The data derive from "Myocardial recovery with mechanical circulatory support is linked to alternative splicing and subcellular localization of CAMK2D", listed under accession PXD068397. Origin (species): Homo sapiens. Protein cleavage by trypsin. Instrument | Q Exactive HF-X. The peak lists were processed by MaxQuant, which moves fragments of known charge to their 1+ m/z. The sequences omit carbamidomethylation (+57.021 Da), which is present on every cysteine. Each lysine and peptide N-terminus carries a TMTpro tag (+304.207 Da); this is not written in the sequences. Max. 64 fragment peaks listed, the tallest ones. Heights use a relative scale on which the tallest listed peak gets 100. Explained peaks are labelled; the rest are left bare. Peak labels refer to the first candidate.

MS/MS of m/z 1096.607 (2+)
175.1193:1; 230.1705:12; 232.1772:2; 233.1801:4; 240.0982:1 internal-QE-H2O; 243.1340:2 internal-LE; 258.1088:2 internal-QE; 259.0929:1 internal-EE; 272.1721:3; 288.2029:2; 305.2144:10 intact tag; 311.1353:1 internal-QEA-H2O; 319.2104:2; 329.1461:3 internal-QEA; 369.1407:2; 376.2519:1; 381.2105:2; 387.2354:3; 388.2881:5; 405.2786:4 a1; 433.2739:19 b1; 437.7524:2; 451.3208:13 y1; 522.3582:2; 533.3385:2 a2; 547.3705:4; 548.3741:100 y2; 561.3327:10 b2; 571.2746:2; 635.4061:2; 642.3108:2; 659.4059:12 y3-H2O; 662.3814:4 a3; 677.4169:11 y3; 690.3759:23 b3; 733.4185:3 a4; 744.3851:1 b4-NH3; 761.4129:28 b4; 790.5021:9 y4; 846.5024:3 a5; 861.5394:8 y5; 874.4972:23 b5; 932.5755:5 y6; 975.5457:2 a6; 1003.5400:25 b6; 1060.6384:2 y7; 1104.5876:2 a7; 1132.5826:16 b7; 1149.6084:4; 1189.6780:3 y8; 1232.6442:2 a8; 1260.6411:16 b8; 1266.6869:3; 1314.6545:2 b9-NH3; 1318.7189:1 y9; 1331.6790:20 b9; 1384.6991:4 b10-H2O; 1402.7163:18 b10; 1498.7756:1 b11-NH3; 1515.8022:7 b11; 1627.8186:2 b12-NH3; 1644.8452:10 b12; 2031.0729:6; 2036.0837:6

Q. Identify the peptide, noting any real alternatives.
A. QQEALEEQAALEPK, 0.99